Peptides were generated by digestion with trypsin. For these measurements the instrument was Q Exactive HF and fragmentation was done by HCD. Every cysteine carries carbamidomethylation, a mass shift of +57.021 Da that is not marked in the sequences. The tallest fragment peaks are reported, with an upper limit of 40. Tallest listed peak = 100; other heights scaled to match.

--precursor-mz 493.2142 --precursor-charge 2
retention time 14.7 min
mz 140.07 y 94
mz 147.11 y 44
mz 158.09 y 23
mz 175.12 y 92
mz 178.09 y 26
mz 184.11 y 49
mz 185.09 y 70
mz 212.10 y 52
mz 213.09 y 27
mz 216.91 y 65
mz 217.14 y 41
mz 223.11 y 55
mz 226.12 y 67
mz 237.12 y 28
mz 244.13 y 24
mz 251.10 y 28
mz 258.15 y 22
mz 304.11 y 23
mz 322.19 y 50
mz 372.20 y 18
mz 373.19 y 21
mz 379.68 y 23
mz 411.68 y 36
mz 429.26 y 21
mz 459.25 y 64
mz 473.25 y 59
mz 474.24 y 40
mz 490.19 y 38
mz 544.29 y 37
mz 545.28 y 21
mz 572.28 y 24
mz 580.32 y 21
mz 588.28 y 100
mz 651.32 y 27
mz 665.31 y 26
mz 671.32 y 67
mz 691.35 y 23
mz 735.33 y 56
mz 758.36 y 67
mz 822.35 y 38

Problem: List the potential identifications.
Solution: YSM[+15.9949]EHFR (almost certain)

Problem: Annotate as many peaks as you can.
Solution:
- 158.09: y1-17
- 175.12: y1
- 223.11: a2
- 251.10: b2
- 322.19: y2
- 379.68: y6-64^2
- 411.68: y6^2
- 459.25: y3
- 671.32: y5-64
- 735.33: y5
- 758.36: y6-64
- 822.35: y6